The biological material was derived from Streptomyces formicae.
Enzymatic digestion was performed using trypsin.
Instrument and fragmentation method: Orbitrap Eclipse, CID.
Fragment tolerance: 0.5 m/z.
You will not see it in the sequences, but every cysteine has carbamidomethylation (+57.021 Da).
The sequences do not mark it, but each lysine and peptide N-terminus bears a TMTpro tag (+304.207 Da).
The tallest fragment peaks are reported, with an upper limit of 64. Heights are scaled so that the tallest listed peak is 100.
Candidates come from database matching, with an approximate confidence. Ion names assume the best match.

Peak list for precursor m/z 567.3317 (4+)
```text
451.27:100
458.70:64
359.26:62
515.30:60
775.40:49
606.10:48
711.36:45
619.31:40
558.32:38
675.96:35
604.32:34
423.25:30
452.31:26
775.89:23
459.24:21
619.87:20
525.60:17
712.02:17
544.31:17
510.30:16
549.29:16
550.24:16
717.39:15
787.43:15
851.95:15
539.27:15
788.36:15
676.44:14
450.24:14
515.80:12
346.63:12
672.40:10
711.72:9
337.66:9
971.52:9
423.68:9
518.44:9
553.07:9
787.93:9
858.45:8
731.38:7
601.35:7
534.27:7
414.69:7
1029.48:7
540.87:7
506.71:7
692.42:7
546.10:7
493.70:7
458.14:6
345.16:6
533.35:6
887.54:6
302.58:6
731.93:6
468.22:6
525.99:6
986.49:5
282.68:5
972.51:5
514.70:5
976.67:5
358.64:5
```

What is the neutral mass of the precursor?
The value is 2265.298 Da, the product of (m/z − 1.00728) and 4.

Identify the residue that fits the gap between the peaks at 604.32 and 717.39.
Measured gap 113.07 versus residue mass 113.08: a match to leucine or isoleucine (L/I).

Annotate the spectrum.
y1 = 451.27; b4++ = 359.26; b7++ = 515.30; y11++ = 775.40; y10++ = 711.36; y8++ = 619.31; y9++ = 675.96; b3 = 604.32; y1 M+1 = 452.31; b4 = 717.39; y4-H2O = 787.43; b13++ = 851.95; y3++ = 346.63; b12++ = 787.93; b11++ = 731.38; b9++ = 601.35; b7 = 1029.48; y3 = 692.42; y6++ = 533.35; y2++ = 282.68

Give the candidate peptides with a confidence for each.
  ANNLQAIDGPYLQIK (prob. 99%)

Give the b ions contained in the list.
b3, b4, b7, b9, b11, b12 and b13.

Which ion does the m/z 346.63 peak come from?
The peak at m/z 346.63 belongs to y3++, i.e. the last 3 residues (QIK), charge 2+.